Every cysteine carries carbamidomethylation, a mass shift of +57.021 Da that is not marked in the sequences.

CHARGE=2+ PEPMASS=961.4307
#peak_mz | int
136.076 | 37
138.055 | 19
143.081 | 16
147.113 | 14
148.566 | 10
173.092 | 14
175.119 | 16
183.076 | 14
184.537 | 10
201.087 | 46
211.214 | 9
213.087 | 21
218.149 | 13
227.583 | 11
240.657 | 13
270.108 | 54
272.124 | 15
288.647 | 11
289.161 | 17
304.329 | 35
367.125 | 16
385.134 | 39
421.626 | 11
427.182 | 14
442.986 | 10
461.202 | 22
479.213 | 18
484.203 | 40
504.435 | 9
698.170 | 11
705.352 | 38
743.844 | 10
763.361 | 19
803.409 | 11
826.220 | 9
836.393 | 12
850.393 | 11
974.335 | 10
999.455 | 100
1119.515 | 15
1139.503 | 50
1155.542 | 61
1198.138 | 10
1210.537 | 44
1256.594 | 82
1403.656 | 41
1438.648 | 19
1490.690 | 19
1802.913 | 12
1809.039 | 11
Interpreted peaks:
mz,ion
147.113,y1
218.149,y2
270.108,b3
367.125,b4-18
385.134,b4
427.182,internal PDVD
484.203,b5
763.361,y7
850.393,y8
1139.503,y11
1210.537,y12
1438.648,y14
Top hit: DGPDVDIATGMSGPEFDAK (almost certain)
Mass error: +3.0 ppm
Share of listed intensity explained: 28%
Backbone bonds with an ion: 9 of 18
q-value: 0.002
Observed mass: 1920.847 Da

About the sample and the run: The digest was prepared with trypsin. MS/MS acquired on Q Exactive.